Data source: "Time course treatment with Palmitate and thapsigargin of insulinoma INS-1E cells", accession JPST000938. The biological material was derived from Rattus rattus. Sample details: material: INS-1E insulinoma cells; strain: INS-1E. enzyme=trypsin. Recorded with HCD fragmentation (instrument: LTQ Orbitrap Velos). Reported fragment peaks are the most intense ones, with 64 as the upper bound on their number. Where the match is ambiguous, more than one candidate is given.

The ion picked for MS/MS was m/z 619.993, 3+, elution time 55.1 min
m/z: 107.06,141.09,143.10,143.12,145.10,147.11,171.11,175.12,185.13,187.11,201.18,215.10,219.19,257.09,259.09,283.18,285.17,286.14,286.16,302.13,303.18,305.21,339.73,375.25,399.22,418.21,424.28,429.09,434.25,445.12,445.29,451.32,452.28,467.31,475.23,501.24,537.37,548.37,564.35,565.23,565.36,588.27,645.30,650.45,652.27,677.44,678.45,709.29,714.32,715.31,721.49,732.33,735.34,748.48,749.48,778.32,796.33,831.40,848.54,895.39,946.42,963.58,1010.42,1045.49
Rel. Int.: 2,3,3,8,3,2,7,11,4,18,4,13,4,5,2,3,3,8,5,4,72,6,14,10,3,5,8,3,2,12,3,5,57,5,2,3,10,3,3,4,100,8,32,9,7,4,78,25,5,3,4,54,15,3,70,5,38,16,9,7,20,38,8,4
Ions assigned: {"175.12": "y1 +R", "303.18": "y2 +Q", "418.21": "y3 +D", "565.23": "y4 +M[Oxidation]", "652.27": "y5 +S", "709.29": "y6 +G", "796.33": "y7 +S", "895.39": "y8 +V", "1010.42": "y9 +D", "452.28": "b1 +[iTRAQ8plex]-F", "565.36": "b2 +L", "678.45": "b3 +L", "749.48": "b4 +A", "848.54": "b5 +V", "963.58": "b6 +D", "285.17": "y2-H2O", "501.24": "y4-CH4SO", "588.27": "y5-CH4SO", "645.30": "y6-CH4SO", "732.33": "y7-CH4SO", "778.32": "y7-H2O", "831.40": "y8-CH4SO", "946.42": "y9-CH4SO", "1045.49": "y10-CH4SO", "424.28": "a1", "537.37": "a2", "650.45": "a3", "721.49": "a4", "143.12": "internal-AV-CO", "171.11": "internal-AV", "185.13": "internal-LA", "187.11": "internal-VS", "215.10": "internal-VD", "286.14": "internal-AVD", "302.13": "internal-DVS", "399.22": "internal-LAVD", "305.21": "cleaved tag"}
Sequences that fit:
1) [iTRAQ8plex]-FLLAVDVSGSM[Oxidation]DQR - confident, 99%
Theoretical neutral mass: 1856.9609 Da | Bonds covered: 13 of 13 | Source protein: Ro60, Y RNA binding protein (Ro60, A0ABK0LK12) | Position in protein: 392-405